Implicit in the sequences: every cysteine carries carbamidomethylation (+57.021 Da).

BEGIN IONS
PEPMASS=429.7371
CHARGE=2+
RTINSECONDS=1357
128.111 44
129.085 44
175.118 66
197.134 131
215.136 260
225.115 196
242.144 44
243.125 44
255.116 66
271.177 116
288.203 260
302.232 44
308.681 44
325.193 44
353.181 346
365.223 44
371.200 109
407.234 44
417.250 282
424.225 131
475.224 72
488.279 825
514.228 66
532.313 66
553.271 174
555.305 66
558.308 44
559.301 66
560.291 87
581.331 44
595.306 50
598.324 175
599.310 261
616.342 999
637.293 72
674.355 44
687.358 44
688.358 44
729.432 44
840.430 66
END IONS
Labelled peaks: y1 at 175.118 | y2 at 288.203 | y3 at 417.250 | y4 at 488.279 | y5 at 616.342 | y6 at 729.432 | y6++ at 365.223 | b3 at 371.200 | y2-NH3 at 271.177 | y5-H2O at 598.324 | y5-NH3 at 599.310 | b3-H2O at 353.181 | b4-H2O at 424.225 | b5-H2O at 553.271 | a2 at 215.136
Proposed peptide: ELQAEIR (50%); alternatively ELQAELR (50%)
These differ only by I and L, which have the same mass.
Measured neutral mass: 857.460 Da

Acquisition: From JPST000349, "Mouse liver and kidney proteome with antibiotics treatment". Taxon: Mus musculus. Protease used: trypsin. MS/MS acquired on TripleTOF 5600.